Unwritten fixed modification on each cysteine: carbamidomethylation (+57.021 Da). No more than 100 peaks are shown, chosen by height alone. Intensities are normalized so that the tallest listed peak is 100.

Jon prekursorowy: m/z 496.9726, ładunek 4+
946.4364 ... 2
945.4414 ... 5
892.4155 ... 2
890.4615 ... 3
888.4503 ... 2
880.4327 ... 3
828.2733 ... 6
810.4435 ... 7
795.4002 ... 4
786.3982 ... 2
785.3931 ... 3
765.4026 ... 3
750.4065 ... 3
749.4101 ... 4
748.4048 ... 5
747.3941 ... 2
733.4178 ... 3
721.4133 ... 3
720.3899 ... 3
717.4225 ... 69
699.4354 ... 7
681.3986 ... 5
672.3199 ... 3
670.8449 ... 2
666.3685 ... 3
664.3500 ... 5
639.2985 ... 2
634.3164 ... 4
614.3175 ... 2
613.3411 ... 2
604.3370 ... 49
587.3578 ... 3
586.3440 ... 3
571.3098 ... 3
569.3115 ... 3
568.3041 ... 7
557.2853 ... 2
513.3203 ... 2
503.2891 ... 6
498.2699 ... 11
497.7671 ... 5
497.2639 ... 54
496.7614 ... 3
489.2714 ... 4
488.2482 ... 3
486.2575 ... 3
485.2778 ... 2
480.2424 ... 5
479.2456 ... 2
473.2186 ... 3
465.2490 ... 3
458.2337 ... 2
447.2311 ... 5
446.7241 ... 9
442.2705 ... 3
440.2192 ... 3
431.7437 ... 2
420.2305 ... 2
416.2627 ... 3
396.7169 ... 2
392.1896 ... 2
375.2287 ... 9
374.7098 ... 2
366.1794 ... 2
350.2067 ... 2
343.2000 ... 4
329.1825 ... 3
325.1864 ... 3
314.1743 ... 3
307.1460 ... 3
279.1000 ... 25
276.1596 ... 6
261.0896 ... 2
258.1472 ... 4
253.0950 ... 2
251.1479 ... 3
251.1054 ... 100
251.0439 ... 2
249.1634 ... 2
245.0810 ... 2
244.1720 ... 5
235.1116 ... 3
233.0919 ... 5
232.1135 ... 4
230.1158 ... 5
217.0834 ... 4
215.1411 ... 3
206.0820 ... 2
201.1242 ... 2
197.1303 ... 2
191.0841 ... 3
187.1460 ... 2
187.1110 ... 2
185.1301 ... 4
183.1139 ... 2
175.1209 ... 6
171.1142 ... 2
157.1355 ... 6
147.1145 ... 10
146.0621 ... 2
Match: VDDHDSEEICLDHLCK
Probability: 0.90
Competing matches: -
Mods: only the fixed ones
Formula: C80H125N23O32S2
Precursor mass error: +15.6 ppm
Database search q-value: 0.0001
Precursor neutral mass: 1983.861 Da
Order not shown by the fragments: V1-I9
Assignments: 147.11 y1, 187.11 a2, 307.15 y2, 420.23 y3, 473.22 y7 2+, 557.29 y4, 672.32 y5, 785.39 y6, 786.40 y6 13C, 945.44 y7, 946.44 y7 13C

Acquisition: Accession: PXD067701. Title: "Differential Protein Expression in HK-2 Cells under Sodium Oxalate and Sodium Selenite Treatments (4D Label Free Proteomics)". The specimen is from Homo sapiens. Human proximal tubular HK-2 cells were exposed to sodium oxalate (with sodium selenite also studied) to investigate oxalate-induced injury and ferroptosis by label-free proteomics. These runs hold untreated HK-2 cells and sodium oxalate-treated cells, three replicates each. Experimental condition: strain: HK-2; material: cells; treatment: sodium oxalate. Proteolytic enzyme: trypsin. Instrument = Q Exactive; fragmentation = HCD.